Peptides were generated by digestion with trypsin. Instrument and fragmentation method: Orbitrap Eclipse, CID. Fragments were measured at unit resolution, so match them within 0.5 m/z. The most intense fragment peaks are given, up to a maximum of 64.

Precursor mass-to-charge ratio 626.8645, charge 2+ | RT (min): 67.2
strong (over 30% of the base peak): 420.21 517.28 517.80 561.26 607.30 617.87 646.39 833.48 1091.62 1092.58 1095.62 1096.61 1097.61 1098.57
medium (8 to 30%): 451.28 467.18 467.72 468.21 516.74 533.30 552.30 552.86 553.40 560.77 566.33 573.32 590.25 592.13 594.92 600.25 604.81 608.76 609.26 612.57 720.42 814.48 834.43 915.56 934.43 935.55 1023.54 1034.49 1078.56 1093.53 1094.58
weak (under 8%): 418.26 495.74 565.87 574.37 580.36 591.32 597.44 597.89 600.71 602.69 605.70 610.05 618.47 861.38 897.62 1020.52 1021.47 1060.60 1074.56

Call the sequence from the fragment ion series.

Since the precursor at m/z 626.8645 has charge 2+, its neutral mass is 1251.714 Da.

Reading from the C-terminal end, the y series starts at water plus a proton (19.018):
y(n) 607.30: +588.28 = possibly K(+304.21) + R
y(n) 720.42: +113.12 = L/I
y(n) 833.48: +113.06 = L/I
Remainder from the last y ion to MH+: 419.24 = D with the terminal +304.21

Reading from the N-terminal end, the b series starts at a proton (1.007):
b1 420.21: +419.20 = D with the terminal +304.21
b2 533.30: +113.09 = L/I
b3 646.39: +113.09 = L/I
b5 814.48: +168.09 = possibly A + P
b6 915.56: +101.08 = T
b7 1078.56: +163.00 = Y
Taking water and the last b ion from MH+ leaves 156.15 = R

Together the steps give (+304.21)-DLL[168.09 Da]TYR, with each open stretch written as its mass. L is written for L/I.

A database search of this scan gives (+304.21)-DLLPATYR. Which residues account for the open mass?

PA weighs 168.090, for the gap of 168.09.
Peptide mass: 1251.715 Da (calculated).

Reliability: 99%
Ion assignments: y7 833.48; b3 646.39; b1 420.21; precursor-H2O^2+ 617.87; y5 607.30; b2 533.30; b6 915.56; b5 814.48; b7 1078.56; y6 720.42; y5-NH3 590.25; y7 isotope 834.43; b7-H2O 1060.60; b6-H2O 897.62; y5-NH3 isotope 591.32